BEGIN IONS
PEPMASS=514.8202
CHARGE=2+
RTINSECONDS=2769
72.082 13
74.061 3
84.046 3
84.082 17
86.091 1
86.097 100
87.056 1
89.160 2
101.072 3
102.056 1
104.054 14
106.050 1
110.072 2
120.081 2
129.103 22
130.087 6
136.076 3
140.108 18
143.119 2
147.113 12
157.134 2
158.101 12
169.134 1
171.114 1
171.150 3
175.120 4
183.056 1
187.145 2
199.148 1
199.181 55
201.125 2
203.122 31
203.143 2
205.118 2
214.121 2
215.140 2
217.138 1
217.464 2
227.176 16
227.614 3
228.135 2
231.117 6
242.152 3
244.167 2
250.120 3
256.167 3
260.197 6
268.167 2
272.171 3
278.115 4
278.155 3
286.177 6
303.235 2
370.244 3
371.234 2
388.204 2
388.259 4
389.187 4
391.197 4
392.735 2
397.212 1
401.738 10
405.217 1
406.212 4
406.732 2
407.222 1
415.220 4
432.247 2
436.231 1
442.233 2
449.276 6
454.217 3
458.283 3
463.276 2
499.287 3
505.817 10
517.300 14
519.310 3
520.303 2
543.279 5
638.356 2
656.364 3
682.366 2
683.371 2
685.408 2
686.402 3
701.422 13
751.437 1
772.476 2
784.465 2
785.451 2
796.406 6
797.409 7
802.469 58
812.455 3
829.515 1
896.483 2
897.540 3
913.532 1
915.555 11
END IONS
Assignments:
147.113 y(1)
260.197 y(2)
388.259 y(3)
517.300 y(4)
701.422 y(5)
802.469 y(6)
401.738 y(6)²⁺
915.555 y(7)
458.283 y(7)²⁺
227.176 b(2)
129.103 y(1)-H2O
130.087 y(1)-NH3
370.244 y(3)-H2O
371.234 y(3)-NH3
499.287 y(4)-H2O
784.465 y(6)-H2O
785.451 y(6)-NH3
392.735 y(6)-H2O²⁺
897.540 y(7)-H2O
449.276 y(7)-H2O²⁺
751.437 b(6)-H2O
199.181 a(2)
505.817 precursor-H2O²⁺
187.145 internal-LT-CO
215.140 internal-LT
242.152 internal-QL
268.167 internal-TK[+56.0262]-H2O
286.177 internal-TK[+56.0262]
397.212 internal-TK[+56.0262]E-H2O
415.220 internal-TK[+56.0262]E
442.233 internal-K[+56.0262]EQ
543.279 internal-TK[+56.0262]EQ
74.061 imm T
84.046 imm E-H2O
84.082 imm K-NH3
86.097 imm L/I
101.072 imm Q
102.056 imm E
Likeliest peptide: LLTK[+56.0262]EQLK [fairly confident]
Modified residues: propionylation on K4
Calculated mass: 1027.6277 Da
Precursor mass error: -1.8 ppm
Matched intensity: 65%
Cleavages seen: 7 of 7
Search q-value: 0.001
Residues the ladder does not order: none

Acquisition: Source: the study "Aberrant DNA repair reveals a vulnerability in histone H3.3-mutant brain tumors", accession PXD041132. The sample was prepared from Homo sapiens. Recorded for this sample: strain: U2OS; material: cells (histone gel bands from total extract). Peptides were generated by digestion with trypsin. Measured on Q Exactive HF (HCD).